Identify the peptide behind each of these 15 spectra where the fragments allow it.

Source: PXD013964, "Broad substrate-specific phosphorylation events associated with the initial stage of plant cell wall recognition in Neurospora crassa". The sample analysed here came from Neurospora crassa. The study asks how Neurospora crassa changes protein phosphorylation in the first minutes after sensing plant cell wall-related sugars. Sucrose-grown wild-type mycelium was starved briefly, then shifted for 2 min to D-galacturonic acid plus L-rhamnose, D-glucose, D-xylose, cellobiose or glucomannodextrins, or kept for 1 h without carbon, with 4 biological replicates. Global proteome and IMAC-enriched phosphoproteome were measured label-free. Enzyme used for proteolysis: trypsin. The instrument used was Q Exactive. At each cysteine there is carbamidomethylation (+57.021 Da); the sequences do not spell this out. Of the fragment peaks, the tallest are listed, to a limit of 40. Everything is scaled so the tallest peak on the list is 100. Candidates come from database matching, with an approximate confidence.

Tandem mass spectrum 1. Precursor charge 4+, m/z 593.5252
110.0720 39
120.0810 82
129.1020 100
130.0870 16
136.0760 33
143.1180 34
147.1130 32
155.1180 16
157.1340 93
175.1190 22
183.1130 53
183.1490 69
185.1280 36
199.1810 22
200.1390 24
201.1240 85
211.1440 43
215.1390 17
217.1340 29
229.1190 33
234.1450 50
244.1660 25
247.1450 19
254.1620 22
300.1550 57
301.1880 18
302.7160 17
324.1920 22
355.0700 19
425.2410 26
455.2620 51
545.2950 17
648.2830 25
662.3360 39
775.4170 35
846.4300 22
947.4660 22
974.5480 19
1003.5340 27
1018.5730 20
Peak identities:
- 147.1130: y1
- 234.1450: y2
- 545.2950: y5
- 229.1190: b2
- 129.1020: y1-H2O
- 130.0870: y1-NH3
- 324.1920: b3-H2O
- 201.1240: a2
- 300.1550: internal TTP
- 110.0720: imm(H)
- 120.0810: imm(F)
Putative peptide: EVLAPFS[+79.9663]M[+15.9949]SHTNGRTTPVDSK at M+1, 20%; alternatively EVLAPFSM[+15.9949]SHTNGRTT[+79.9663]PVDSK at M+1, 15%; alternatively EVLAPFSM[+15.9949]S[+79.9663]HTNGRTTPVDSK at M+1, 15%; alternatively EVLAPFSM[+15.9949]SHT[+79.9663]NGRTTPVDSK at M+1, 5%
The doubt is over which residue is modified.

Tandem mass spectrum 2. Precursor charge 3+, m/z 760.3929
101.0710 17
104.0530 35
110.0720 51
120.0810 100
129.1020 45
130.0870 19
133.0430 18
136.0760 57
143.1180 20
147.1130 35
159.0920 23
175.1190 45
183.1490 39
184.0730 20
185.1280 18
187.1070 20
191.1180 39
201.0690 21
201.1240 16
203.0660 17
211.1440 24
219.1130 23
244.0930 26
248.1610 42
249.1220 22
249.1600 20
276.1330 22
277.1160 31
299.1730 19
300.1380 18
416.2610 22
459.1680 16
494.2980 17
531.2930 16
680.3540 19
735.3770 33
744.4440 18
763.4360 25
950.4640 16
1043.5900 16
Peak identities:
- 175.1190: y1
- 416.2610: y3
- 531.2930: y4
- 735.3770: y6
- 950.4640: y8
- 249.1600: a2
- 299.1730: internal NAL
- 101.0710: imm(Q)
- 120.0810: imm(F)
- 136.0760: imm(Y)
Putative peptide: LYNALLPIAQDDSQGFDIQR at M+2, 60%

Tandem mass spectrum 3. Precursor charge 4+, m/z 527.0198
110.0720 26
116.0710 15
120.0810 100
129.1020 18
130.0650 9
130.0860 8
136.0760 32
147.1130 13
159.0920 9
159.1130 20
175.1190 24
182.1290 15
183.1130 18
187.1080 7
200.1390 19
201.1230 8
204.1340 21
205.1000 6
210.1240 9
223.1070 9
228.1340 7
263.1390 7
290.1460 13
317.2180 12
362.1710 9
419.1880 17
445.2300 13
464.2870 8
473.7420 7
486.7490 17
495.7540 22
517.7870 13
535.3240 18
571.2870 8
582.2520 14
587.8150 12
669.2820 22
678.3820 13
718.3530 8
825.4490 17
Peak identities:
- 175.1190: y1
- 290.1460: y2
- 419.1880: y3
- 582.2520: y4
- 669.2820: y5
- 445.2300: b8++
- 495.7540: b9++
- 587.8150: b11++
- 486.7490: b9-H2O++
- 183.1130: internal LS-H2O
- 201.1230: internal LS
- 110.0720: imm(H)
- 120.0810: imm(F)
- 136.0760: imm(Y)
Putative peptide: TAHELSLHTIAIFSYEDR at M+2, 90%
PTMs: none
Chemical formula: C94H143N25O30
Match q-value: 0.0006

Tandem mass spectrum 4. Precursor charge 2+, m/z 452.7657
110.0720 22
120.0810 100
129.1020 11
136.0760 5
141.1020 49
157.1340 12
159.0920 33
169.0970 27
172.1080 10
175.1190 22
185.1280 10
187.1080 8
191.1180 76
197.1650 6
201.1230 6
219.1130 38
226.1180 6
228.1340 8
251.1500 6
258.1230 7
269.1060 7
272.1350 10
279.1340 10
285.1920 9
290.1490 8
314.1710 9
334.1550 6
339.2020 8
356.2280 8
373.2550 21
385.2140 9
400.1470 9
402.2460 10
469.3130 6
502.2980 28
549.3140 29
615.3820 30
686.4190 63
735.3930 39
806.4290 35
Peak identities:
- 373.2550: y3
- 502.2980: y4
- 615.3820: y5
- 686.4190: y6
- 219.1130: b2
- 290.1490: b3
- 172.1080: y1-NH3
- 285.1920: y2-NH3
- 356.2280: y3-NH3
- 191.1180: a2
- 157.1340: internal AL-CO
- 185.1280: internal AL
- 314.1710: internal ALE
- 120.0810: imm(F)
Putative peptide: AFALEALR[+14.0157], 65%; alternatively AFALE[+14.0157]ALR, 5%
The doubt is over which residue is modified.

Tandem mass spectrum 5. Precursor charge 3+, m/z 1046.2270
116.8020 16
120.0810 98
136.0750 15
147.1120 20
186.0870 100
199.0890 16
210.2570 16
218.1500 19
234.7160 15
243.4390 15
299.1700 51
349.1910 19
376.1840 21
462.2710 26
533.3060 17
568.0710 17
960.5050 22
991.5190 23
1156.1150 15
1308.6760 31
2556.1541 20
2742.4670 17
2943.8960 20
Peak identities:
- 147.1120: y1
- 218.1500: y2
- 349.1910: y3
- 462.2710: y4
- 533.3060: y5
- 991.5190: y9
- 1308.6760: y12
- 186.0870: b2
- 299.1700: b3
- 376.1840: internal FVE
- 120.0810: imm(F)
- 136.0750: imm(Y)
Putative peptide: GQLFSYAILGFAFVEAIGLFDLMVALMAK at M+1, 90%
PTMs: none
Chemical formula: C151H231N31O37S2
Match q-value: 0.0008

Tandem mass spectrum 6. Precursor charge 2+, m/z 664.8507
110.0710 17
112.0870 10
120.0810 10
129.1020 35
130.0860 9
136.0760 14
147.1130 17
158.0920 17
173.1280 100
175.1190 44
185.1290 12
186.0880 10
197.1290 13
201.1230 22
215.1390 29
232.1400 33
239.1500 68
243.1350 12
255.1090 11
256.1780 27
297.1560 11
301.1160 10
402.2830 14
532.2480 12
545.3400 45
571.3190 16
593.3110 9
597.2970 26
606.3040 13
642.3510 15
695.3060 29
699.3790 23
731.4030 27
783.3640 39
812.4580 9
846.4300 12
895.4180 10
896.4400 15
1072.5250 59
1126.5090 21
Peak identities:
- 175.1190: y1
- 232.1400: y2
- 545.3400: y5
- 731.4030: y7
- 846.4300: y8
- 1072.5250: y10
- 256.1780: b2
- 597.2970: b5
- 783.3640: b7
- 896.4400: b8
- 158.0920: y1-NH3
- 642.3510: y6-H2O
- 606.3040: y11-NH3++
- 239.1500: b2-NH3
- 173.1280: internal VT-CO
- 201.1230: internal VT
- 112.0870: imm(R-NH3)
Putative peptide: VRPEDADLVTGR at M+1, 99%
PTMs: none
Chemical formula: C55H94N18O20
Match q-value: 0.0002

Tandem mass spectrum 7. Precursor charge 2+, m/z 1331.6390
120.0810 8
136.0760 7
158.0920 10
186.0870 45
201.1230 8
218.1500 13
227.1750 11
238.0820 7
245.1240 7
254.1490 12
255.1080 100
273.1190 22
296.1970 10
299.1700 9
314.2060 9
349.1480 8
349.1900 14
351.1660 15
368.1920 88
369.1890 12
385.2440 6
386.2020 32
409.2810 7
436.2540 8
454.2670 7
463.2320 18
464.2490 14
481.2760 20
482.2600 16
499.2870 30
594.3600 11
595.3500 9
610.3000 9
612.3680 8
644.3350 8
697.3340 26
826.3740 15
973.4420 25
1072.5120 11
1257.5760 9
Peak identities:
- 218.1500: y2
- 349.1900: y3
- 463.2320: y4
- 610.3000: y5
- 697.3340: y6
- 826.3740: y7
- 973.4420: y8
- 1072.5120: y9
- 186.0870: b2
- 273.1190: b3
- 386.2020: b4
- 499.2870: b5
- 612.3680: b6
- 201.1230: y2-NH3
- 255.1080: b3-H2O
- 368.1920: b4-H2O
- 481.2760: b5-H2O
- 482.2600: b5-NH3
- 594.3600: b6-H2O
- 158.0920: a2
- 245.1240: a3
- 227.1750: internal II
- 296.1970: internal SII-H2O
- 314.2060: internal SII
- 349.1480: internal SFN
- 385.2440: internal ASII
- 120.0810: imm(F)
- 136.0760: imm(Y)
Putative peptide: NASIILYGDGASNQGQVFESFNMAK at M+1, 95%
PTMs: none
Chemical formula: C116H177N31O39S
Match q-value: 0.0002

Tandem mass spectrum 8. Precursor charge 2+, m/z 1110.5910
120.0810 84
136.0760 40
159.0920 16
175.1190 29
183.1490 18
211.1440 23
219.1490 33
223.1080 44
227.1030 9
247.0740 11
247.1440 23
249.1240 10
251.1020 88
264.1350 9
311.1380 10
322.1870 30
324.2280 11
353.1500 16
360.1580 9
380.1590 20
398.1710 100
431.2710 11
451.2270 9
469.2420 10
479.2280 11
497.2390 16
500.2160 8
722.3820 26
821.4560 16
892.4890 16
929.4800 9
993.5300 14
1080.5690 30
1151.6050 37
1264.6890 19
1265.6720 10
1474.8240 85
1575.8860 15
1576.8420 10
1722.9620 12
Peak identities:
- 175.1190: y1
- 322.1870: y2
- 451.2270: y3
- 722.3820: y6
- 821.4560: y7
- 892.4890: y8
- 993.5300: y9
- 1080.5690: y10
- 1151.6050: y11
- 1264.6890: y12
- 1474.8240: y14
- 1575.8860: y15
- 251.1020: b2
- 398.1710: b3
- 497.2390: b4
- 380.1590: b3-H2O
- 479.2280: b4-H2O
- 223.1080: a2
- 469.2420: a4
- 183.1490: internal PL-CO
- 211.1440: internal PL
- 219.1490: internal FV-CO
- 247.1440: internal FV
- 249.1240: internal FT
- 311.1380: internal YF
- 324.2280: internal PLL
- 120.0810: imm(F)
- 136.0760: imm(Y)
Putative peptide: SYFVFTPLLASTAVGTLEFR at M+1, 99%
PTMs: none
Chemical formula: C106H159N23O29
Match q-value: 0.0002

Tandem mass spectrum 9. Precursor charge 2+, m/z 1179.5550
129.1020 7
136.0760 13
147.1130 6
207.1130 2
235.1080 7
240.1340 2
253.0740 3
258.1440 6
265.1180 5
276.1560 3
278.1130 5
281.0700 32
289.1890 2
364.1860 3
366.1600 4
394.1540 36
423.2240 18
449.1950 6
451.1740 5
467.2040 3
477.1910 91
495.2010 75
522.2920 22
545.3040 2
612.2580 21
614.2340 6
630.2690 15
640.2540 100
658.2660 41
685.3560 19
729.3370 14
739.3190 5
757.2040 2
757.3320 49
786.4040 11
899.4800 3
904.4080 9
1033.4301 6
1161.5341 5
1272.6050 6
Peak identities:
- 147.1130: y1
- 289.1890: y3
- 545.3040: y5
- 235.1080: b2
- 129.1020: y1-H2O
- 207.1130: a2
- 136.0760: imm(Y)
Putative peptide: YAYNSLTANSPEMEQLQQAAK at M+1, 25%; alternatively YAYNSLTAN[+0.9840]SPEMEQLQQAAK, 10%; alternatively YAYN[+0.9840]SLTANSPEMEQLQQAAK, 10%
The 1 Da shift has two readings: isotope or deamidation.

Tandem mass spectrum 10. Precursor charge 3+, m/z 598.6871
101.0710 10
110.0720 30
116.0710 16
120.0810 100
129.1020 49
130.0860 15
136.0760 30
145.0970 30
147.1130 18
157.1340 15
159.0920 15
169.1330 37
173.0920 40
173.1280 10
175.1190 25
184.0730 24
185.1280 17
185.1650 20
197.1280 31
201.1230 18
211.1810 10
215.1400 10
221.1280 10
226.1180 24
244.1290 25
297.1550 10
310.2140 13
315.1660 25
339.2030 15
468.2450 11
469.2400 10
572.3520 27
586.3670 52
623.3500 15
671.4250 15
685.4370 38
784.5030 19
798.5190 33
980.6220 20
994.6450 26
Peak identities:
- 175.1190: y1
- 572.3520: y5
- 671.4250: y6
- 784.5030: y7
- 980.6220: y9
- 173.0920: b2
- 244.1290: b3
- 315.1660: b4
- 226.1180: b3-H2O
- 297.1550: b4-H2O
- 145.0970: a2
- 310.2140: internal PVL
Putative peptide: TAAAITAE[+14.0157]APVLVGNLLR, 25%

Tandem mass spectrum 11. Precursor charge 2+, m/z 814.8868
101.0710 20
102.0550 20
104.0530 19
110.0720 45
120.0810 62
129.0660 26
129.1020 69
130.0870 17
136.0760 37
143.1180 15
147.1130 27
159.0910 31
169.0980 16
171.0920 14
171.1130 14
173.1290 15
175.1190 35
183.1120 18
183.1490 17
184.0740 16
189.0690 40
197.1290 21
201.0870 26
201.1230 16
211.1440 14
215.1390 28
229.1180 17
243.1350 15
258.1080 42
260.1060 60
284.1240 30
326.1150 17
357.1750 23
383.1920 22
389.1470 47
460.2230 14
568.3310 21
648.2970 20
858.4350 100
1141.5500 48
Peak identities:
- 147.1130: y1
- 648.2970: y5
- 858.4350: y7
- 1141.5500: y10
- 189.0690: b2
- 260.1060: b3
- 389.1470: b4
- 129.1020: y1-H2O
- 130.0870: y1-NH3
- 258.1080: internal GAE
- 284.1240: internal PAD
- 357.1750: internal GAEV
- 383.1920: internal VPAD
- 102.0550: imm(E)
- 104.0530: imm(M)
- 159.0910: imm(W)
Putative peptide: MGAEVPADPLGDE[+14.0157]WK, 60%; alternatively MGAEVPADPLGD[+14.0157]EWK, 25%
The doubt is over which residue is modified.

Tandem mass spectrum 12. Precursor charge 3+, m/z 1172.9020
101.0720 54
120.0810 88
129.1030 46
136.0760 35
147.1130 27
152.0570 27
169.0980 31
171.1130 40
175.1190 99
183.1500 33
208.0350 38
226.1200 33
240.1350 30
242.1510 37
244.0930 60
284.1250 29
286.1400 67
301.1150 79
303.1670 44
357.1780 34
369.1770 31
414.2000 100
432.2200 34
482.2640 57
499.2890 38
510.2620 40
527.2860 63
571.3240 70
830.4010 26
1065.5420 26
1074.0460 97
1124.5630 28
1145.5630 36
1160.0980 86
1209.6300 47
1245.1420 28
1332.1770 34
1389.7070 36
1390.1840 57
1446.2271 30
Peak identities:
- 175.1190: y1
- 432.2200: y3
- 171.1130: b2
- 286.1400: b3
- 414.2000: b4
- 527.2860: b5
- 1074.0460: y21-H3PO4++
- 1124.5630: y22-H3PO4++
- 1160.0980: y23-H3PO4++
- 1209.6300: y24-H3PO4++
- 1245.1420: y25-H3PO4++
- 1332.1770: y27-H3PO4++
- 1446.2271: y29-H3PO4++
- 499.2890: a5
- 242.1510: internal QL
- 244.0930: internal DQ
- 301.1150: internal GDQ
- 357.1780: internal DQL
- 101.0720: imm(Q)
- 120.0810: imm(F)
Putative peptide: LGDQLLDSSAVATPLTGAGGSSTFSLVTRNS[+79.9663]QER at M+1, 15%; alternatively LGDQLLDSSAVATPLTGAGGSSTFS[+79.9663]LVTRNSQER at M+1, 15%; alternatively LGDQLLDSSAVATPLTGAGGSS[+79.9663]TFSLVTRNSQER at M+1, 15%; alternatively LGDQLLDSSAVATPLTGAGGS[+79.9663]STFSLVTRNSQER at M+1, 15%
The doubt is over which residue is modified.

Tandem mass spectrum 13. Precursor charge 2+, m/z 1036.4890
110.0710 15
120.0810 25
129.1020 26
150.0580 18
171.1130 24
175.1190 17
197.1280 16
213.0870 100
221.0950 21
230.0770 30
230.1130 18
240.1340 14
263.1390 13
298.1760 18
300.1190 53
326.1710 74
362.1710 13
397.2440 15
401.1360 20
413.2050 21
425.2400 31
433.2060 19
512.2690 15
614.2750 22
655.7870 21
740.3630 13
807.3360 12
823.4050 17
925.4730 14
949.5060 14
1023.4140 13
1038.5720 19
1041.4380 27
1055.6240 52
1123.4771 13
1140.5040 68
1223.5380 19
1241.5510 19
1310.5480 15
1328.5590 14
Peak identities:
- 150.0580: y1
- 221.0950: y2
- 230.0770: b2
- 401.1360: b4
- 807.3360: b8
- 1041.4380: b10
- 1140.5040: b11
- 1241.5510: b12
- 1123.4771: b11-NH3
- 1223.5380: b12-H2O
- 655.7870: b13-H2O++
- 300.1190: internal SPD
- 326.1710: internal PDL
- 413.2050: internal SPDL
- 425.2400: internal PDLV
- 110.0710: imm(H)
- 120.0810: imm(F)
Putative peptide: NDGNPATHSFVTSPDLVVAM, 90%
PTMs: none
Chemical formula: C89H138N24O31S
Error: -2.2 ppm
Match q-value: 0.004

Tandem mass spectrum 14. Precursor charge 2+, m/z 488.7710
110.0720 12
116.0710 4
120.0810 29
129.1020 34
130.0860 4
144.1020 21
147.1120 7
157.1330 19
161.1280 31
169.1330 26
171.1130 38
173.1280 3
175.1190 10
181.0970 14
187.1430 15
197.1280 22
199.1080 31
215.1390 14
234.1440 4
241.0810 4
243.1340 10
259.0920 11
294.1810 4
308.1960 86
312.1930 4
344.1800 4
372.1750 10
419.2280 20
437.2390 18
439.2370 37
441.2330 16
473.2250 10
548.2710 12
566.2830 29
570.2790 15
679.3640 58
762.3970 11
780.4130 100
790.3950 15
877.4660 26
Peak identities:
- 147.1120: y1
- 294.1810: y2
- 437.2390: y3
- 566.2830: y4
- 679.3640: y5
- 780.4130: y6
- 877.4660: y7
- 439.2370: y7++
- 197.1280: b2
- 129.1020: y1-H2O
- 130.0860: y1-NH3
- 419.2280: y3-H2O
- 548.2710: y4-H2O
- 762.3970: y6-H2O
- 169.1330: a2
- 171.1130: internal PT-CO
- 181.0970: internal PT-H2O
- 187.1430: internal TL-CO
- 199.1080: internal PT
- 215.1390: internal TL
- 243.1340: internal LE
- 312.1930: internal PTL
- 344.1800: internal TLE
- 441.2330: internal PTLE
- 120.0810: imm(F)
Putative peptide: VPTLEE[+14.0157]FK, 85%
PTMs: methylation on E6
Chemical formula: C46H73N9O14
Error: -0.3 ppm
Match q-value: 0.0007

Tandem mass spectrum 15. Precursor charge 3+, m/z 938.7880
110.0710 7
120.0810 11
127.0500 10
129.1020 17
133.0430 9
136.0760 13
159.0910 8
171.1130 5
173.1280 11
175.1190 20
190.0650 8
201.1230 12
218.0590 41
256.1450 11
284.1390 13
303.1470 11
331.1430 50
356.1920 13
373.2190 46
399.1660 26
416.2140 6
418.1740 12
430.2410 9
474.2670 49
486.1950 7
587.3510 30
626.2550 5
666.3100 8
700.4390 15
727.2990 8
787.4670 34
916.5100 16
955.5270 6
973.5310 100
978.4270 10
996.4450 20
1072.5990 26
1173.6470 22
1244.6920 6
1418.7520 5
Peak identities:
- 175.1190: y1
- 373.2190: y3
- 474.2670: y4
- 587.3510: y5
- 700.4390: y6
- 787.4670: y7
- 916.5100: y8
- 973.5310: y9
- 1072.5990: y10
- 1173.6470: y11
- 1244.6920: y12
- 1418.7520: y14
- 218.0590: b2
- 331.1430: b3
- 418.1740: b4
- 996.4450: b9
- 356.1920: y3-NH3
- 955.5270: y9-H2O
- 978.4270: b9-H2O
- 133.0430: a1
- 190.0650: a2
- 303.1470: a3
- 171.1130: internal GL
- 173.1280: internal LS-CO
- 201.1230: internal LS
- 256.1450: internal PW-CO
- 284.1390: internal PW
- 399.1660: internal PWD
- 416.2140: internal TDKA
- 486.1950: internal PWDS
- 136.0760: imm(Y)
- 159.0910: imm(W)
Putative peptide: CGLSYTDKAPWDSSATVGESLLTPTR at M+2, 99%
PTMs: only the fixed ones
Chemical formula: C121H190N32O43S
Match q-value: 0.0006